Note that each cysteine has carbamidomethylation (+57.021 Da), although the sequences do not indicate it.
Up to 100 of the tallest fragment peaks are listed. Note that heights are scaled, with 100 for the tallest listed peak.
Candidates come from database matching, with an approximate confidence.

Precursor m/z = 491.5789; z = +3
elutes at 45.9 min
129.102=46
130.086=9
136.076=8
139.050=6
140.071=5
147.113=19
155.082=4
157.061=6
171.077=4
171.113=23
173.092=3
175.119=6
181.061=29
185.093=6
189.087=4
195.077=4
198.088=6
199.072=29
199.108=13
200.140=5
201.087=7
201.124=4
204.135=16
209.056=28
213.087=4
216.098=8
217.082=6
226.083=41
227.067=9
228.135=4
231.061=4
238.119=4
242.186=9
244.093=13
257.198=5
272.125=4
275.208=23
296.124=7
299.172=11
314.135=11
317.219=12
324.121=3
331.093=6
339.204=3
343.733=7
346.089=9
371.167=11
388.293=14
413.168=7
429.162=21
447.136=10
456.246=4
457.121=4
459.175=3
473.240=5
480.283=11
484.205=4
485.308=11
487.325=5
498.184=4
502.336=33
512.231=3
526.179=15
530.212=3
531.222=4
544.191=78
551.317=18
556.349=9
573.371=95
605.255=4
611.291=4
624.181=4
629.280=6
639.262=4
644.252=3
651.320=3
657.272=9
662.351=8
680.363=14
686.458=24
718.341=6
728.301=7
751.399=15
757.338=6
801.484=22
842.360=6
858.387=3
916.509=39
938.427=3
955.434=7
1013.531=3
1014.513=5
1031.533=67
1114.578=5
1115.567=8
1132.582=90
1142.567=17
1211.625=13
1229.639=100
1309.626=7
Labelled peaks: 1229.639 y11 | 573.371 y5 | 1132.582 y10 | 544.191 internal PTDDD | 1031.533 y9 | 129.102 y1-H2O | 226.083 b2-H2O | 916.509 y8 | 502.336 y4 | 199.072 internal TD-H2O | 686.458 y6 | 275.208 y2 | 171.113 internal PT-CO | 801.484 y7 | 429.162 internal PTDD | 147.113 y1 | 388.293 y3 | 244.093 b2 | 199.108 internal PT | 1211.625 y11-H2O | 314.135 internal PTD | 299.172 internal IAN | 485.308 y4-NH3 | 447.136 internal TDDD | 556.349 y5-NH3 | 227.067 b2-NH3 | 242.186 internal LK | 130.086 y1-NH3 | 657.272 internal PTDDDI | 346.089 internal DDD | 216.098 a2 | 1115.567 y10-NH3 | 296.124 internal PTD-H2O | 343.733 y6^2 | 217.082 internal TD | 257.198 y2-H2O | 1114.578 y10-H2O | 1014.513 y9-NH3 | 200.140 internal NL-CO | 231.061 internal DD | 189.087 internal TD-CO | 228.135 internal NL | 1013.531 y9-H2O | 459.175 internal DDDI | 324.121 b3-NH3
First choice: ENPTDDDIANLKK
Confidence: 99%
Theoretical neutral mass: 1471.7155 Da | Intensity explained: 71% | Bonds covered: 11 of 12 | Neutral mass: 1471.715 Da
Likely co-fragmented peptide: ETAEAYLGK, charge 2, m/z 491.25; its peaks: 204.135 y2 | 317.219 y3 | 480.283 y4 | 551.317 y5 | 680.363 y6 | 751.399 y7

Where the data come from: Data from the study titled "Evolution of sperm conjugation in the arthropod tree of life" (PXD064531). Recorded for this sample: organism: Cuerna striata; material: spermatostyles (pooled from several males); extract: SDS-PAGE gel slice, in-gel tryptic digest; fraction: gel slice 2. Proteins were digested with trypsin. These spectra were measured on Orbitrap Fusion Lumos.